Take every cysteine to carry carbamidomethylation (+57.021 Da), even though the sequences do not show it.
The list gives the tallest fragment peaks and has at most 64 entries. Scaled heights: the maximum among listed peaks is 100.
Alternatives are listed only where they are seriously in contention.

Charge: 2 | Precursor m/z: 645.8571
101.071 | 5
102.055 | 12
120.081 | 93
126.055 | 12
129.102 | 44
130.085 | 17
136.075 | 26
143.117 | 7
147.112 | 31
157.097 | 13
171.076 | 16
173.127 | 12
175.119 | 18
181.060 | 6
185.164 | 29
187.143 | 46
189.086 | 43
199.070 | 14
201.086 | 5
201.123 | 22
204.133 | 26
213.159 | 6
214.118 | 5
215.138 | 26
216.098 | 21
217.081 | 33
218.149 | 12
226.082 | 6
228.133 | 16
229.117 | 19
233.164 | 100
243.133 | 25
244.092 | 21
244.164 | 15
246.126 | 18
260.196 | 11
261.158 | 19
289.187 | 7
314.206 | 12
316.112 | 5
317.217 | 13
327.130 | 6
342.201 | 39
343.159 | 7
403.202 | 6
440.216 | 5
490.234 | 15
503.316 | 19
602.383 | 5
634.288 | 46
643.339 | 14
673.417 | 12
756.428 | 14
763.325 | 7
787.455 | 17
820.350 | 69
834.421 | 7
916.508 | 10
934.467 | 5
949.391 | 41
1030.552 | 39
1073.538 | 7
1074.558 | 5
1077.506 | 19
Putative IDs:
1. FINENAVTIAAK [firm, 99%]
PTMs: none | Formula: C58H95N15O18 | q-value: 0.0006 | Species: Dictyostelium discoideum | Observed mass: 1289.700 Da | Stretches of unproven order: F1-I2, T8-I9
Assigned peaks: 147.112 y1, 218.149 y2, 289.187 y3, 503.316 y5, 602.383 y6, 673.417 y7, 787.455 y8, 916.508 y9, 1030.552 y10, 261.158 b2, 129.102 y1-H2O, 130.085 y1-NH3, 201.123 y2-NH3, 233.164 a2, 314.206 int(VTI), 102.055 imm. E, 120.081 imm. F

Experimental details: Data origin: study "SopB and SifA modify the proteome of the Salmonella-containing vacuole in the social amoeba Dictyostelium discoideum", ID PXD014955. The study covers Dictyostelium discoideum and Salmonella enterica subsp. enterica serovar Typhimurium str. 14028S. Conditions of this sample: fraction: gel slice 4. Proteolysis: trypsin. Acquisition details: instrument Q Exactive, fragmentation HCD.